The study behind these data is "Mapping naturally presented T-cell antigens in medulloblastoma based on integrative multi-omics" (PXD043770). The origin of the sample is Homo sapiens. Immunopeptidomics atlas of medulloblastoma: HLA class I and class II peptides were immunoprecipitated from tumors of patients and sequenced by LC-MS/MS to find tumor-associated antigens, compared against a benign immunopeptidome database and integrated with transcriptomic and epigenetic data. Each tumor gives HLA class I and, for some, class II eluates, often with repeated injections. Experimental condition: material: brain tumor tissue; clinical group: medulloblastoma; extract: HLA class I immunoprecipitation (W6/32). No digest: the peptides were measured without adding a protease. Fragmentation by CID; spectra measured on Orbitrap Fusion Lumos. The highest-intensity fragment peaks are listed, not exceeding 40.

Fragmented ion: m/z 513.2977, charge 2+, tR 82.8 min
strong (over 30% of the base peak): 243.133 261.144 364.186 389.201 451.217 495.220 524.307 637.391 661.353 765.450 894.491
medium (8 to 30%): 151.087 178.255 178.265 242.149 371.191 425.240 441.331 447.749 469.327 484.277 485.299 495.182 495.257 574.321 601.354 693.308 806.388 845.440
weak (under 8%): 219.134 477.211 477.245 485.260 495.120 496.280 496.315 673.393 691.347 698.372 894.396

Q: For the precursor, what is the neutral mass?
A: Taking the proton mass 1.00728 off the m/z and then multiplying by 2 gives 1024.581 Da.

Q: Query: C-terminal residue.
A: L/I (leucine or isoleucine).

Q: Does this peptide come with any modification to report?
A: No, nothing to report.

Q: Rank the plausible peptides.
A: {"LPDVVLQEL": "very high, 98%"}

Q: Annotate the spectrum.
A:
internal LQ	242.149
y2-H2O	243.133
y2	261.144
y3-H2O	371.191
y3	389.201
b4	425.240
y4-H2O	484.277
y4-NH3	485.260
a5	496.315
b5	524.307
y5	601.354
b6	637.391
b7	765.450
b8	894.491
Probable second peptide in the scan: SYLPISPTF (2+), giving b3 364.186, y4 451.217, b5 574.321, b6 661.353